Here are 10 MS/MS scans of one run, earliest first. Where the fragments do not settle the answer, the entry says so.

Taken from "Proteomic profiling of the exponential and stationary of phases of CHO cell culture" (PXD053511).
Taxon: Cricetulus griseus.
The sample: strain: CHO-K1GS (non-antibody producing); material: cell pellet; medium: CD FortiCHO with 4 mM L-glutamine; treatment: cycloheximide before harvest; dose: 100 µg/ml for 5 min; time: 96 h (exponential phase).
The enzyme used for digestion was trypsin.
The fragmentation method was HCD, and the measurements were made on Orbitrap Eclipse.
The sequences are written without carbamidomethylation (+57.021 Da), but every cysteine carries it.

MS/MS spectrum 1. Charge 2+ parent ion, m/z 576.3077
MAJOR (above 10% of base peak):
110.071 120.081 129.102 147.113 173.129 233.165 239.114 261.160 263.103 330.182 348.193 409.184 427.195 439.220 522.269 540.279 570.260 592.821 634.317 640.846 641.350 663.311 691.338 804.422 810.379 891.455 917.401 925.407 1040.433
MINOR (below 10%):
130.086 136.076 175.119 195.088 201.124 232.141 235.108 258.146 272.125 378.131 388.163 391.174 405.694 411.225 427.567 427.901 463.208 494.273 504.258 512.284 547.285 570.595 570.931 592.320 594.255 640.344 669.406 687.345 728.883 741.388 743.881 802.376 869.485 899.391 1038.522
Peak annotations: 175.119 is y1 +R, 232.141 is y2 +G, 547.285 is y5 +SVE, 634.317 is y6 +S, 691.338 is y7 +G, 804.422 is y8 +I, 891.455 is y9 +S, 1038.522 is y10 +F, 261.160 is b2 +LF, 348.193 is b3 +S, 330.182 is b3-18, 233.165 is a2, 173.129 is internal-SI-28, 201.124 is internal-SI, 235.108 is internal-FS, 258.146 is internal-SIG, 120.081 is imm F
Likeliest peptide: LFSIGSSVEGR (99%)
Intensity explained: 45%
Cleavages seen: 8 of 10
Neutral mass: 1150.601 Da

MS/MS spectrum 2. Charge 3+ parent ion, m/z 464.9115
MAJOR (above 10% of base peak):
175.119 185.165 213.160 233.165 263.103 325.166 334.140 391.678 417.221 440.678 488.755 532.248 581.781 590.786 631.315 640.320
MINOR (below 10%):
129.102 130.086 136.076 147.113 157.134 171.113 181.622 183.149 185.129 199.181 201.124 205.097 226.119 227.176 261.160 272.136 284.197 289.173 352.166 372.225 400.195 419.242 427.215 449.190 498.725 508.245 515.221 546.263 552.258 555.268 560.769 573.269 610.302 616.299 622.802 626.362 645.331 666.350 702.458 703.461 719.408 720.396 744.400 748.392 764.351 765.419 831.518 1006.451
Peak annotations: 175.119 is y1 +R, 417.221 is y3 +QN, 532.248 is y4 +D, 645.331 is y5 +I, 744.400 is y6 +V, 449.190 is y7(2+) +D(ca), 498.725 is y8(2+) +V, 555.268 is y9(2+) +I, 590.786 is y10(2+) +A, 640.320 is y11(2+) +V, 427.215 is y11(3+), 213.160 is b2 +LV, 284.197 is b3 +A, 748.392 is b7, 272.136 is y2-17, 400.195 is y3-17, 515.221 is y4-17, 440.678 is y7-17(2+), 546.263 is y9-18(2+), 581.781 is y10-18(2+), 631.315 is b6-18, 185.165 is a2, 720.396 is a7, 157.134 is internal-AI-28, 171.113 is internal-VA, 185.129 is internal-AI
Likeliest peptide: LVAIVDVIDQNR and a calcium ion in place of two protons (+37.947 Da), position not fixed by the fragments (90%)
Protein: Large ribosomal subunit protein eL14 (Rpl14, A0A8C2L675)
Neutral mass: 1391.713 Da

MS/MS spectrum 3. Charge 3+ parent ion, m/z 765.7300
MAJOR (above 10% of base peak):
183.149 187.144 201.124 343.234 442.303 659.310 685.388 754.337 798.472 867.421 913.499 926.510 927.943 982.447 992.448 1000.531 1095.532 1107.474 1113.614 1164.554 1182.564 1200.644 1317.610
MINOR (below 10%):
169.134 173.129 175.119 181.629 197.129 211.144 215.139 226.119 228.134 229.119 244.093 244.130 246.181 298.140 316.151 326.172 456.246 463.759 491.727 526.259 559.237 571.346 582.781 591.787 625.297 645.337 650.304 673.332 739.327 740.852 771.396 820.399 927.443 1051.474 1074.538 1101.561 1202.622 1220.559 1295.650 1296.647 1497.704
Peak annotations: 246.181 is y2 +VK, 343.234 is y3 +P, 442.303 is y4 +V, 571.346 is y5 +E, 685.388 is y6 +N, 798.472 is y7 +L, 913.499 is y8 +D, 1000.531 is y9 +S, 1113.614 is y10 +L, 1200.644 is y11 +S, 244.130 is b2 +DK, 625.297 is b6, 754.337 is b7 +E, 867.421 is b8 +L, 982.447 is b9 +D, 491.727 is b9(2+), 1095.532 is b10 +L, 1182.564 is b11 +S, 591.787 is b11(2+), 1295.650 is b12 +L, 1497.704 is b14 +SD, 927.443 is b17(2+) +LNE, 226.119 is b2-18, 1164.554 is b11-18, 582.781 is b11-18(2+), 169.134 is internal-VP-28, 173.129 is internal-LS-28, 197.129 is internal-VP, 201.124 is internal-LS, 228.134 is internal-LN, 229.119 is internal-LD, 244.093 is internal-NE, 298.140 is internal-DLS-18, 316.151 is internal-DLS, 326.172 is internal-EVP, 456.246 is internal-LNEV, 927.943 is b17(2+)+i, 1296.647 is b12+i
Likeliest peptide: DKLD(-h2o)GNELDLSLSDLNEVPVK (65%); else D(-h2o)KLDGNELDLSLSDLNEVPVK (15%)
Neutral mass: 2294.168 Da

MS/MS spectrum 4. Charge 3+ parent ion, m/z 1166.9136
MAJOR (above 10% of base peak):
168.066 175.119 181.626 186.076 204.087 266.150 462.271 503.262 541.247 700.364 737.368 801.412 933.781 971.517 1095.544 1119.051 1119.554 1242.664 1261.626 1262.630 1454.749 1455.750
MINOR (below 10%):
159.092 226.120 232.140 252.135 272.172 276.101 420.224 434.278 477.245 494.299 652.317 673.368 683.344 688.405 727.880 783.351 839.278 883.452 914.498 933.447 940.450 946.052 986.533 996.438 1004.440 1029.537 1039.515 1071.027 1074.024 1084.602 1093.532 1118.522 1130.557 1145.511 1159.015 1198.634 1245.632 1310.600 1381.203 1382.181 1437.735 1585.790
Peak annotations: 175.119 is y1 +R, 700.364 is y6, 801.412 is y7 +T, 914.498 is y8 +L, 971.517 is y9 +G, 1084.602 is y10 +L, 1242.664 is y12 +GT, 1454.749 is y14 +PD, 727.880 is y14(2+), 1585.790 is y15 +M, 1119.051 is y22(2+), 276.101 is b3 +GAM(ox), 541.247 is b6 +PPA, 737.368 is b8 +PV, 1093.532 is b12, 1261.626 is b14 +PA, 683.344 is y6-17, 477.245 is b6-64, 673.368 is b8-64, 1029.537 is b12-64, 1437.735 is b16-18, 226.120 is internal-GPA, 252.135 is internal-PPG, 266.150 is internal-PPA, 420.224 is internal-PAPPG, 462.271 is internal-PPAPV, 1119.554 is y22(2+)+i, 1262.630 is b14+i, 1455.750 is y14+i
Likeliest peptide: GAM(ox)PPAPVPTGTPAPPGPATMMPDGTLGLTPPTTER selected as M+1 (85%)
Intensity explained: 65%
Cleavages seen: 14 of 35
Protein: Non-POU domain-containing octamer-binding protein (Nono, A0A8C2L8F1)
Neutral mass: 3497.719 Da (M+1 peak)

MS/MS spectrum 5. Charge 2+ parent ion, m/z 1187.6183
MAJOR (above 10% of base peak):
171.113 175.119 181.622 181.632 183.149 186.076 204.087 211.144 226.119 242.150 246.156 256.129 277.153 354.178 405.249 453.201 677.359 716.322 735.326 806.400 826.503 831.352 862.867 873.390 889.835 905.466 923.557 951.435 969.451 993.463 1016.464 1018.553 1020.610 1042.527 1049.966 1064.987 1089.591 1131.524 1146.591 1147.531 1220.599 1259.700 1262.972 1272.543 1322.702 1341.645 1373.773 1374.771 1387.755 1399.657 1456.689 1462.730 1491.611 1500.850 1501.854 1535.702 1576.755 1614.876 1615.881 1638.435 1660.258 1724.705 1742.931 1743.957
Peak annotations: 175.119 is y1 +R, 677.359 is y6, 806.400 is y7 +E, 905.466 is y8 +V, 1018.553 is y9 +I, 1089.591 is y10 +A, 1259.700 is y12 +AV, 1387.755 is y14 +GA, 1500.850 is y15 +L, 1614.876 is y16 +N, 1742.931 is y17 +Q, 873.390 is b9, 969.451 is b10-17, 242.150 is internal-LGA, 1501.854 is y15+i, 1615.881 is y16+i
Likeliest peptide: GMGSGQLQNLGAAVAIVESSNTIR selected as M+1 (90%)
Intensity explained: 31%
Cleavages seen: 11 of 23
Neutral mass: 2373.222 Da (M+1 peak)

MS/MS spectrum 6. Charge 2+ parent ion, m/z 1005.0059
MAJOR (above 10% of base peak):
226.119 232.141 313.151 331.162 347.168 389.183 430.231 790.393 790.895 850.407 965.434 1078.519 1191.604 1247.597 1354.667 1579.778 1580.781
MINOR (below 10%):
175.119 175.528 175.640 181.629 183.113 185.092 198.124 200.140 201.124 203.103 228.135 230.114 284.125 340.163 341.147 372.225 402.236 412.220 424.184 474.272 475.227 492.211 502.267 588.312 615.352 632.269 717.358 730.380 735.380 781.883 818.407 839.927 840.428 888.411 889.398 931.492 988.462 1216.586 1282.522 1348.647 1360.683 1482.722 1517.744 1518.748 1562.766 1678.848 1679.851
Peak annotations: 175.119 is y1 +R, 232.141 is y2 +G, 347.168 is y3 +N(deam), 475.227 is y4 +Q, 588.312 is y5 +I, 735.380 is y6 +F, 850.407 is y7 +D, 965.434 is y8 +D, 1078.519 is y9 +L, 1191.604 is y10 +I, 1354.667 is y11 +Y, 1482.722 is y12 +Q, 1579.778 is y13 +P, 790.393 is y13(2+), 1678.848 is y14 +V, 839.927 is y14(2+), 203.103 is b2 +TT, 331.162 is b3 +Q, 430.231 is b4 +V, 818.407 is b7 +PQY, 931.492 is b8 +I, 1562.766 is y13-17, 781.883 is y13-17(2+), 185.092 is b2-18, 313.151 is b3-18, 412.220 is b4-18, 1517.744 is b13-17, 402.236 is a4, 198.124 is internal-PQ-28, 200.140 is internal-QV-28, 226.119 is internal-PQ, 228.135 is internal-QV, 230.114 is internal-TQ, 389.183 is internal-PQY, 502.267 is internal-PQYI, 615.352 is internal-PQYIL, 730.380 is internal-PQYILD, 790.895 is y13(2+)+i, 840.428 is y14(2+)+i, 1518.748 is b13-17+i, 1580.781 is y13+i, 1679.851 is y14+i
Likeliest peptide: TTQVPQYILDDFIQN(deam)GR (99%)
Intensity explained: 88%
Cleavages seen: 15 of 16
Neutral mass: 2007.997 Da

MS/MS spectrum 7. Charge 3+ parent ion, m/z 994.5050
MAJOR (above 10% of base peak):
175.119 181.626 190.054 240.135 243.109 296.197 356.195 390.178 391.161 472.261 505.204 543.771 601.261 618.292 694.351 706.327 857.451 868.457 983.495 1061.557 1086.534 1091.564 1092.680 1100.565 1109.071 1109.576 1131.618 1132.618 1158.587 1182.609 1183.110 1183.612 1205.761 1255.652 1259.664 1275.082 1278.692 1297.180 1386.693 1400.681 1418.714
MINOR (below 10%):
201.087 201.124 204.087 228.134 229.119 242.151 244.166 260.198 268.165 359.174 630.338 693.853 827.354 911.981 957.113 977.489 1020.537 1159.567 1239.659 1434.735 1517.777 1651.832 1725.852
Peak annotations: 260.198 is y2 +LK, 706.327 is y6, 1086.534 is y10, 543.771 is y10(2+), 1400.681 is y13 +SNI, 1109.071 is y21(2+), 1182.609 is y22(2+) +F, 391.161 is b3 +N(deam)FQ, 505.204 is b4 +N, 618.292 is b5 +I, 1100.565 is y21-17(2+), 601.261 is b5-17, 356.195 is internal-QNI, 390.178 is internal-FQN
Likeliest peptide: N(deam)FQNIFPPSATLHLSNIPPSVSEDDLK (50%); else NFQN(deam)IFPPSATLHLSNIPPSVSEDDLK (35%)
Neutral mass: 2980.493 Da

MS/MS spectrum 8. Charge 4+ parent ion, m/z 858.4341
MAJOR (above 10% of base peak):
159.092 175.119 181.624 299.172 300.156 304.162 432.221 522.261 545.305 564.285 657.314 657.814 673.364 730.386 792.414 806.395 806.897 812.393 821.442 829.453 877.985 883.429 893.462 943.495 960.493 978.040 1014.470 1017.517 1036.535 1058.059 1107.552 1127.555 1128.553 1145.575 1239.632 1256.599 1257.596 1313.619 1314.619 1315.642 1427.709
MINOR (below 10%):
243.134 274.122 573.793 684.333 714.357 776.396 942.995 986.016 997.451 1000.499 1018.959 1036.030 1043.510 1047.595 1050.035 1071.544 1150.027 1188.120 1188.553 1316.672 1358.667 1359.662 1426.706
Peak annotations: 175.119 is y1 +R, 1043.510 is y9, 522.261 is y9(2+), 1239.632 is y11 +PV, 893.462 is y16(2+), 942.995 is y17(2+) +V, 1036.030 is y18(2+) +W, 1071.544 is y19(2+) +A, 1188.553 is b11, 1358.667 is b13 +VA, 159.092 is imm W, 943.495 is y17(2+)+i, 1036.535 is y18(2+)+i, 1359.662 is b13+i
Likeliest peptide: LAQALQEDDFGVAWVEAFAKPVPQVNEAETR selected as M+2 (70%); else LAQALQ(deam)EDDFGVAWVEAFAKPVPQVNEAETR selected as M+1 (15%); else LAQ(deam)ALQEDDFGVAWVEAFAKPVPQVNEAETR selected as M+1 (10%)
Neutral mass: 3429.707 Da (M+2 peak)

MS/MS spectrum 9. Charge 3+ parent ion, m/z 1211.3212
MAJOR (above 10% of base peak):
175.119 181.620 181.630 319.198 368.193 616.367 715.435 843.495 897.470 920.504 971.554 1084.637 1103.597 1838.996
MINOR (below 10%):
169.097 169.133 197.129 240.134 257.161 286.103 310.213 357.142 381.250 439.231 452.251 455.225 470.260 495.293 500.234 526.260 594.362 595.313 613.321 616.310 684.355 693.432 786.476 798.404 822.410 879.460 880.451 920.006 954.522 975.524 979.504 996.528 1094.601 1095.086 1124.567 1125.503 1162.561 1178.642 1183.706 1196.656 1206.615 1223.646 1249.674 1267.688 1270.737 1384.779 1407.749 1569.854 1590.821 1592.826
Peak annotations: 319.198 is y3 +TAK, 616.367 is y6 +PTV, 715.435 is y7 +V, 786.476 is y8 +A, 843.495 is y9 +G, 971.554 is y10 +Q, 1084.637 is y11 +L, 1183.706 is y12 +V, 1270.737 is y13 +S, 1384.779 is y14 +N, 1569.854 is y16 +NA, 1838.996 is y19 +PTA, 920.006 is y19(2+), 1103.597 is y23(2+), 500.234 is b5, 613.321 is b6 +I, 684.355 is b7 +A, 798.404 is b8 +N, 897.470 is b9 +V, 996.528 is b10 +V, 1196.656 is b12 +SL, 1267.688 is b13 +A, 954.522 is y10-17, 975.524 is y20-17(2+), 1094.601 is y23-18(2+), 1095.086 is y23-17(2+), 286.103 is b3-18, 595.313 is b6-18, 879.460 is b9-18, 880.451 is b9-17, 979.504 is b10-17, 1178.642 is b12-18, 1249.674 is b13-18, 1407.749 is b15-18, 169.097 is internal-AP, 169.133 is internal-PV-28, 197.129 is internal-PV, 240.134 is internal-APA, 310.213 is internal-PVI, 368.193 is internal-PAAQ, 381.250 is internal-PVIA, 455.225 is internal-PTANA, 470.260 is internal-PTVTA, 495.293 is internal-PVIAN, 594.362 is internal-PVIANV, 920.504 is y19(2+)+i
Likeliest peptide: DSTPVIANVVSLASAPAAQPTANANSVLQGAVPTVTAK selected as M+1 (99%)
Intensity explained: 82%
Cleavages seen: 21 of 37
Neutral mass: 3630.942 Da (M+1 peak)

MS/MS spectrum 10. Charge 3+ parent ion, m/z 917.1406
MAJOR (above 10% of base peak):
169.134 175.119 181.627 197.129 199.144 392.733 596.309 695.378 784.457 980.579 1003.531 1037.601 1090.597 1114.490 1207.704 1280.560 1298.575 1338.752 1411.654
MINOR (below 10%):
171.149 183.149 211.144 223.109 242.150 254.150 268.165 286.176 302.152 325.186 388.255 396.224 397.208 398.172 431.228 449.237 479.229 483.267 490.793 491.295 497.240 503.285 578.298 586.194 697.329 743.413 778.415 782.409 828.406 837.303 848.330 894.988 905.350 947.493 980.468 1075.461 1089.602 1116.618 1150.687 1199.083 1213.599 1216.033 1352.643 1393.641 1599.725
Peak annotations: 388.255 is y4, 503.285 is y5 +N(deam), 784.457 is y8 +PAI, 392.733 is y8(2+), 980.579 is y10 +PV, 490.793 is y10(2+), 1037.601 is y11 +G, 1150.687 is y12 +I, 1207.704 is y13 +G, 1338.752 is y14 +M, 199.144 is b2 +VV, 286.176 is b3 +S, 449.237 is b4 +Y, 596.309 is b5 +F, 695.378 is b6 +V, 782.409 is b7 +S, 1114.490 is b10 +GCD, 1298.575 is b12 +PS, 1411.654 is b13 +I, 1599.725 is b15 +MG, 268.165 is b3-18, 431.228 is b4-18, 578.298 is b5-18, 1280.560 is b12-18, 1393.641 is b13-18, 171.149 is a2, 169.134 is internal-PV-28, 197.129 is internal-PV, 242.150 is internal-GAL, 254.150 is internal-GPV, 302.152 is internal-IMG, 325.186 is internal-GIGP, 397.208 is internal-PAIN(deam), 398.172 is internal-SYF, 497.240 is internal-VSYF, 491.295 is y10(2+)+i
Likeliest peptide: VVSYFVSGCDPSIMGIGPVPAIN(deam)GALK (98%)
Intensity explained: 73%
Cleavages seen: 16 of 26
Neutral mass: 2748.400 Da